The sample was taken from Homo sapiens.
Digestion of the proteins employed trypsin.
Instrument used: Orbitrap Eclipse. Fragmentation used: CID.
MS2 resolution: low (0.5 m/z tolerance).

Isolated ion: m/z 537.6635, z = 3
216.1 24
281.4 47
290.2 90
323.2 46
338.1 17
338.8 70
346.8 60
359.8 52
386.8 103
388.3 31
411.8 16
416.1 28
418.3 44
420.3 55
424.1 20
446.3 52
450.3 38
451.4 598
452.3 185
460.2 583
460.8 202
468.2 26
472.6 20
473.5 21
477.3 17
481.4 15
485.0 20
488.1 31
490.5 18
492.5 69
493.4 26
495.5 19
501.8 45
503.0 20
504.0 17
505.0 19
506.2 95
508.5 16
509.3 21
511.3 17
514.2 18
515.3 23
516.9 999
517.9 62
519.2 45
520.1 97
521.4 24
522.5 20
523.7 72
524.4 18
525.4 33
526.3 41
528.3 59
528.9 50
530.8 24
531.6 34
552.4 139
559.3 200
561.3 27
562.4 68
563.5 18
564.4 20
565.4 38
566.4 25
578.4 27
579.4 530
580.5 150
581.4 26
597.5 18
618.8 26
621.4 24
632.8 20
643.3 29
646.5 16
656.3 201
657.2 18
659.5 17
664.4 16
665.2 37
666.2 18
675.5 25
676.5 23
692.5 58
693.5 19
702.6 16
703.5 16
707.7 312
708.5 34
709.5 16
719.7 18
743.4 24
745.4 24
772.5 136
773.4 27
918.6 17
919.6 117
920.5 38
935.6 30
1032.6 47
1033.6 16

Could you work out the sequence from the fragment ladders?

Neutral precursor mass: 1609.969 Da, from m/z 537.6635 at charge 3+.

y series read C-terminus first; origin at water plus a proton (19.018):
y1 451.4: +432.4 = K(+304.21)
y2 579.4: +128.0 = Q
y3 692.5: +113.1 = L/I
Gap between the last y ion and the whole peptide (MH+): 918.5 = a stretch that the mass alone does not identify

b series, N-terminal end first, starting from the mass of a proton (1.007):
b1 418.3: +417.3 = L/I with the terminal +304.21
b2 515.3: +97.0 = P
b4 772.5: +257.2 = maybe A + W, or C(+57.02) + P, or E + Q, or R + T; order not shown
b5 919.6: +147.1 = F
b6 1032.6: +113.0 = L/I
From the end of the b ladder to the whole peptide (MH+, less water): 560.4 = maybe K(+304.21) + Q; order not shown

These steps get as far as (+304.21)-LP[257.2]FLQK(+304.21), leaving the gaps open. Read L as L or I.

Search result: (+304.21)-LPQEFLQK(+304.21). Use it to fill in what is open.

QE weighs 257.101, for the gap of 257.2.
Total: 1609.969 Da calculated, 1609.969 Da from the precursor.

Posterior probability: 99%
Peak identities: 290.2 y2(2+), 386.8 b4(2+), 418.3 b1, 420.3 y4(2+), 451.4 y1, 452.3 y1+i, 460.2 b5(2+), 515.3 b2, 516.9 b6(2+), 562.4 y2-NH3, 563.5 y2-NH3+i, 579.4 y2, 580.5 y2+i, 675.5 y3-NH3, 692.5 y3, 693.5 y3+i, 772.5 b4, 773.4 b4+i, 919.6 b5, 920.5 b5+i, 1032.6 b6, 1033.6 b6+i